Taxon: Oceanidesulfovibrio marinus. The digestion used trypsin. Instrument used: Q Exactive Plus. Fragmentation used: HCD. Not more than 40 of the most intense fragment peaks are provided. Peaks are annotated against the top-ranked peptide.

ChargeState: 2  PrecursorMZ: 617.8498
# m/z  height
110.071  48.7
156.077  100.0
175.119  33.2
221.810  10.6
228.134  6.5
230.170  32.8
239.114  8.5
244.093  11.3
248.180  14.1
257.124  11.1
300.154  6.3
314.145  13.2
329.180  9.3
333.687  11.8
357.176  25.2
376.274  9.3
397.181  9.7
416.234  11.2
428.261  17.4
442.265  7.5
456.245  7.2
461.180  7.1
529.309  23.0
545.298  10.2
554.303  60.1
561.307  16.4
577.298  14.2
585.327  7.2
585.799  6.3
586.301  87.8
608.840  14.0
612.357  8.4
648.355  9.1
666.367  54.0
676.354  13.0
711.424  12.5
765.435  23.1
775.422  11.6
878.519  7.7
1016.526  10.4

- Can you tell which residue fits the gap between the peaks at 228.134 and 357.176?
  Difference 129.042, in line with glutamate (E) (residue mass 129.043).

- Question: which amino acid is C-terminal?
  Arginine, symbol R.

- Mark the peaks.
  175.12 y1 +R, 428.26 y4 +GPV, 529.31 y5 +T, 666.37 y6 +H, 333.69 y6++, 765.44 y7 +V, 878.52 y8 +L, 561.31 y11++ +GGE, 228.13 b3 +LGG, 357.18 b4 +E, 648.36 y6-H2O, 329.18 a4, 608.84 precursor-H2O++, 244.09 int. GGE, 300.15 int. GEL, 110.07 imm H

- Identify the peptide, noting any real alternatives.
  LGGELVHTGPVR
Estimated probability: 0.99

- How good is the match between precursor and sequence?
  Taking 617.8488 as the calculated m/z, the error equals +1.7 ppm.